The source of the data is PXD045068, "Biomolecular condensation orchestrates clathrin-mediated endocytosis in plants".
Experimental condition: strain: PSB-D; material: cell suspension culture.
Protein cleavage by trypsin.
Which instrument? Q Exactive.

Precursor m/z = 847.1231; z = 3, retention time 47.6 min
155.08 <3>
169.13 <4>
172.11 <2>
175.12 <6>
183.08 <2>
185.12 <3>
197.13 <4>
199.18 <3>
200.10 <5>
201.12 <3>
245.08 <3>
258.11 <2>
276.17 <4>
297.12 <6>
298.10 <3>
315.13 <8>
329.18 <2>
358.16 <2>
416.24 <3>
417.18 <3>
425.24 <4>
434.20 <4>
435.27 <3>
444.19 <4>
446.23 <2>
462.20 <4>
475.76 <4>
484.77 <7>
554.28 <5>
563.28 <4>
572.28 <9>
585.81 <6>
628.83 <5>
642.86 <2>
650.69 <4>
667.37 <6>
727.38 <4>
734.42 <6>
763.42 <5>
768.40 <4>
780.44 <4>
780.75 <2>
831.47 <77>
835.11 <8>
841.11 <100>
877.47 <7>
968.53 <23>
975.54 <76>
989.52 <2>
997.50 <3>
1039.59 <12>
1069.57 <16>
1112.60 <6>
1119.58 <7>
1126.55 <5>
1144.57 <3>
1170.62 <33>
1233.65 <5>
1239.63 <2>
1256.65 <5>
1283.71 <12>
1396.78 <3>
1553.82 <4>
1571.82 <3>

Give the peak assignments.
175.12 y1
435.27 y3
734.42 y6
831.47 y7
416.24 y7++
968.53 y8
484.77 y8++
1069.57 y9
1170.62 y10
585.81 y10++
1283.71 y11
1396.78 y12
763.42 y13++
877.47 y15++
975.54 y17++
1039.59 y18++
200.10 b2
315.13 b3
462.20 b4
572.28 b10++
1256.65 b11
628.83 b11++
1571.82 b14
475.76 y8-H2O++
183.08 b2-NH3
297.12 b3-H2O
298.10 b3-NH3
444.19 b4-H2O
768.40 b7-H2O
997.50 b9-NH3
1126.55 b10-NH3
563.28 b10-H2O++
1239.63 b11-NH3
727.38 b13-NH3++
1553.82 b14-H2O
172.11 a2
434.20 a4
841.11 parent-H2O+++
155.08 internal PG
169.13 internal PV-CO
197.13 internal PV
245.08 internal DE
276.17 internal FK
358.16 internal LDE
425.24 internal PVLD
554.28 internal PVLDE
667.37 internal PVLDEL

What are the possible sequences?
QADFKPVLDELLTTHPGLEFLR (confidence 99%)

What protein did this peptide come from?
Serine/threonine protein phosphatase 2A regulatory subunit B''alpha (B''ALPHA, Q9XGR4), residues 234 to 255 (not unique: other genes encoding it, 2).